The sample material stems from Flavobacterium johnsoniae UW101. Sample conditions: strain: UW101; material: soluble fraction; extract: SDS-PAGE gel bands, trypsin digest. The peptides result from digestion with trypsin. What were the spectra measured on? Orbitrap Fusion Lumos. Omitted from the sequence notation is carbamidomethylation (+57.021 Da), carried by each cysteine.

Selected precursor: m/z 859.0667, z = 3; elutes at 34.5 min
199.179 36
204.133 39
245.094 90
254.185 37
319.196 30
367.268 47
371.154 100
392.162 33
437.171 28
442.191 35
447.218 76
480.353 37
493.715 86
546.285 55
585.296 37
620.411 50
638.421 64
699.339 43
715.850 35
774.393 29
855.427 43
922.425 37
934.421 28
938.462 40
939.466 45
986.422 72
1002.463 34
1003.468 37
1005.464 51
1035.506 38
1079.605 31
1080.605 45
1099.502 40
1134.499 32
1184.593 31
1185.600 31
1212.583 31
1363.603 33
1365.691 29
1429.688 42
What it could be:
- HKM(ox)DSEELIITQEACDIVNEGK | 99%
Mass error: -6.2 ppm; Cleavages seen: 11 of 21; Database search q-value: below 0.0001; Precursor neutral mass: 2574.178 Da; Residues whose order the peaks leave open: H1-E7, T11-Q12, D16-I17, N19-E20, G21-K22
What each peak is: 204.133: y2+, 437.171: b7++, 447.218: y4+, 493.715: b8++, 546.285: y5+, 774.393: y7+, 922.425: b8-CH4SO+, 934.421: y8+, 986.422: b8+, 1005.464: y9+, 1035.506: b9-CH4SO+, 1099.502: b9+, 1134.499: y10+, 1184.593: a10+, 1185.600: a10+ isotope, 1212.583: b10+, 1363.603: y12+